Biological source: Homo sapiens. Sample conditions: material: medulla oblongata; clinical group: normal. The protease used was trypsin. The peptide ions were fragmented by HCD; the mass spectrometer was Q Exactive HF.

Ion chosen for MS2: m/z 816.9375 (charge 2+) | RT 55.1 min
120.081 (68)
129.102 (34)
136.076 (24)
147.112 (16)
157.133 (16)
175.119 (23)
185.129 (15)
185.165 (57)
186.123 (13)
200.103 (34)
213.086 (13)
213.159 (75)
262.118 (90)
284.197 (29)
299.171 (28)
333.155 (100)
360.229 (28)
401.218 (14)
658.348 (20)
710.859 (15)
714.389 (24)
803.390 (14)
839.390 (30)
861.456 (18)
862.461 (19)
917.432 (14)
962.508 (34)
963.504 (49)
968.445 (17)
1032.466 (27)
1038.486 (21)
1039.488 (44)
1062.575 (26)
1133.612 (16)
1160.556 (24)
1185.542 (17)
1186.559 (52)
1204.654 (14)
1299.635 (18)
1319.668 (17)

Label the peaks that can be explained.
Imm-F	120.081
y(1)-H2O	129.102
y(1)	147.112
a(2)	185.165
b(2)	213.159
b(3)	360.229
y(12)(2+)	710.859
y(8)	917.432
y(9)	1032.466
y(10)	1160.556

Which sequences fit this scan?
  VLFLKDC[Carbamidomethyl]VGPEVEK | 0.99

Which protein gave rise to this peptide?
Phosphoglycerate kinase 1 (PGK1, P00558), residues 93 to 106.

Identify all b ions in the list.
b2 and b3.

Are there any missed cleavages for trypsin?
1 skipped, after K5.

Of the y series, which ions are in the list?
y1, y8, y9, y10 and y12.